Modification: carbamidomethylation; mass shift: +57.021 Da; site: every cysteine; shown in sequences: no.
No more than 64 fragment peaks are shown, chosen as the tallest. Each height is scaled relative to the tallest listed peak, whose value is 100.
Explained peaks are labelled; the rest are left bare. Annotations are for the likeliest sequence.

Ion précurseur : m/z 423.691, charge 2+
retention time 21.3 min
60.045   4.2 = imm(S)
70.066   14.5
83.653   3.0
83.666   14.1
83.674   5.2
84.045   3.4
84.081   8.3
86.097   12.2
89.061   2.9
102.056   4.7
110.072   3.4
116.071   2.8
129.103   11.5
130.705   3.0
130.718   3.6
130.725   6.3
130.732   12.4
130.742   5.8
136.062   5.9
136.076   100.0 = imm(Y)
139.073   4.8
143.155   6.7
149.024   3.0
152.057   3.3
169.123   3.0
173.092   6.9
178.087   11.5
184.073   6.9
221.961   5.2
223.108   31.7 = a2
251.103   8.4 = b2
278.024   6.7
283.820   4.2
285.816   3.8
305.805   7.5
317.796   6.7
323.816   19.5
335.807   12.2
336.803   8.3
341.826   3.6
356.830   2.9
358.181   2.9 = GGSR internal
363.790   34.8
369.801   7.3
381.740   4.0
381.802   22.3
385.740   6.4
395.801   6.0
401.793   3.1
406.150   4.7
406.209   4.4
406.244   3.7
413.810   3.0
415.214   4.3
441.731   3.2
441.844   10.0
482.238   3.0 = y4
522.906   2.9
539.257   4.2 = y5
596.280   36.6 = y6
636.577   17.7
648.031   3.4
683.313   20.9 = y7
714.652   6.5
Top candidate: YSGGSRGY, probability 0.98
Elemental formula: C36H51N11O13
Theoretical neutral mass: 845.3668 Da
Share of listed intensity explained: 35%
Taxon: Homo sapiens
Order not shown by the fragments: S5-Y8

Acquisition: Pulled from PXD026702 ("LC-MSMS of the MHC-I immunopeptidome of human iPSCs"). organism=Homo sapiens. Cell pellets lysed in detergent buffer, MHC-I complexes immunoprecipitated with W6/32 beads, acid-eluted, peptides desalted on C18 stage tips; nanoLC C18 (56 or 106 min gradient) on Q Exactive HF, positive mode, top-20 DDA. The peptides were not produced by a protease digestion step. Instrument for these spectra: Q Exactive HF.